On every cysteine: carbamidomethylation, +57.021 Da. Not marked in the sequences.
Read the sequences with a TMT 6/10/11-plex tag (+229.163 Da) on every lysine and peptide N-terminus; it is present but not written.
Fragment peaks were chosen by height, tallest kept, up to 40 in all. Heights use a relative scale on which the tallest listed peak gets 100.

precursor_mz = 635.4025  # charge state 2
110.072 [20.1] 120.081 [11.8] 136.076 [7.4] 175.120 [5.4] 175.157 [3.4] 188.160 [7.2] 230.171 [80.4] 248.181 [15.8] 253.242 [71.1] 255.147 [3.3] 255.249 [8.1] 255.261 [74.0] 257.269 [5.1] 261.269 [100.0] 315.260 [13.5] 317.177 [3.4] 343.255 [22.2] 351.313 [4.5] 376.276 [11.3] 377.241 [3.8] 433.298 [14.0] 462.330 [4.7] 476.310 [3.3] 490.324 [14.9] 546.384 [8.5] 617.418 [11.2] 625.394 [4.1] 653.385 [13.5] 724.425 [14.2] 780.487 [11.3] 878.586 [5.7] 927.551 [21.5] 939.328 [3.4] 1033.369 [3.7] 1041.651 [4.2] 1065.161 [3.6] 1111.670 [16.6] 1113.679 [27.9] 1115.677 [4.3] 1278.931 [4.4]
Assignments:
| m/z | ion |
|---|---|
| 120.081 | immonium F |
| 136.076 | immonium Y |
| 230.171 | whole tag |
| 315.260 | a1 |
| 343.255 | b1 |
| 376.276 | y1 |
| 433.298 | y2 |
| 462.330 | a2 |
| 490.324 | b2 |
| 546.384 | y3 |
| 617.418 | y4 |
| 625.394 | a3 |
| 653.385 | b3 |
| 724.425 | b4 |
| 780.487 | y5 |
| 927.551 | y6 |
Candidates, best first:
  LFYALGK: firm
Modified residues: only the fixed ones
Elemental formula: C57[13C]8H102N10[15N]2O13
Matched intensity: 40%
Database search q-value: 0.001
Protein's organism: Mytilus galloprovincialis
Precursor neutral mass: 1268.790 Da
Order not fixed by the main ion series: none

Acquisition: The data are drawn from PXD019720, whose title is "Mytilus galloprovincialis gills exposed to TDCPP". Biological source: Mytilus galloprovincialis. Sample conditions: run type: fraction series; material: gills; mixed conditions: control, solvent control (acetone) and TDCPP 10 µg/L at 7 and 28 days; extract: high pH reversed-phase peptide fraction; fraction: fraction 8. The enzyme used for digestion was trypsin. Data acquired on LTQ Orbitrap Elite.